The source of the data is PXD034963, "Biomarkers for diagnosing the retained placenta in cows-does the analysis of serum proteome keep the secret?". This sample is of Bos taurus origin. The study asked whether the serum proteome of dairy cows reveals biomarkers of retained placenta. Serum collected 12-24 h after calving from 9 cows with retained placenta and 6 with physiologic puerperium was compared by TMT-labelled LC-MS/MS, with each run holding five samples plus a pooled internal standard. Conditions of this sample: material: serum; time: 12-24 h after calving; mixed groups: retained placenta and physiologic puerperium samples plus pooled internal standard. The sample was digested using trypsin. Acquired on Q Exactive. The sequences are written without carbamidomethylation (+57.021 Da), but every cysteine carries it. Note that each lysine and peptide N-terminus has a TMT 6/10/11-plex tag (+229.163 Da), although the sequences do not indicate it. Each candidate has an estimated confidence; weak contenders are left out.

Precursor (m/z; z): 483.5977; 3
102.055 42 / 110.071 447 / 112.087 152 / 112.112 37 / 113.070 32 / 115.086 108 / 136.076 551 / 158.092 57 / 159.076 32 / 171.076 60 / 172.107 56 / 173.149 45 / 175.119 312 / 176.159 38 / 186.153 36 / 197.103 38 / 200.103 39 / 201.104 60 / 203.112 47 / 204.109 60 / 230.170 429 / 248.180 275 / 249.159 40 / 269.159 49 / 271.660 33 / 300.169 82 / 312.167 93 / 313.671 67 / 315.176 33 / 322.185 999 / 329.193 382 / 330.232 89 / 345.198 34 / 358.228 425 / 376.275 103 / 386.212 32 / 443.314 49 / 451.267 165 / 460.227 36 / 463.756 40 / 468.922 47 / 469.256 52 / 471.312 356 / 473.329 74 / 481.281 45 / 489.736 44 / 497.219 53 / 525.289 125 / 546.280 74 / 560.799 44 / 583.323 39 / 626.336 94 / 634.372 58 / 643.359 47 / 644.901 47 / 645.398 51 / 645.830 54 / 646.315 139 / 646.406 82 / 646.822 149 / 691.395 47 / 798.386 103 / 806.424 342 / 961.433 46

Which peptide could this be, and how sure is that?
QLYGDTGRPGR (0.99)

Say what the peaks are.
imm(R-NH3) = 112.087, imm(Y) = 136.076, y1-NH3 = 158.092, internal TG = 159.076, y1 = 175.119, whole tag = 230.170, y5^2+ = 271.660, y3-NH3 = 312.167, y6-NH3^2+ = 313.671, internal TGR = 315.176, y6^2+ = 322.185, y3 = 329.193, a1 = 330.232, b1 = 358.228, a2 = 443.314, b2 = 471.312, y9^2+ = 489.736, y5-NH3 = 525.289, y10^2+ = 546.280, b8^2+ = 560.799, y6-NH3 = 626.336, b3 = 634.372, y6 = 643.359, b4 = 691.395, y8-NH3 = 798.386, b5 = 806.424, y9-NH3 = 961.433

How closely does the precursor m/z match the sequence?
-1.5 ppm, based on a calculated m/z of 483.5984.

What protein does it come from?
Complement component C8 gamma chain (C8G, A0A3Q1MRQ2), residues 251 to 261.

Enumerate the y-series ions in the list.
y1, y3, y5, y6, y9 and y10.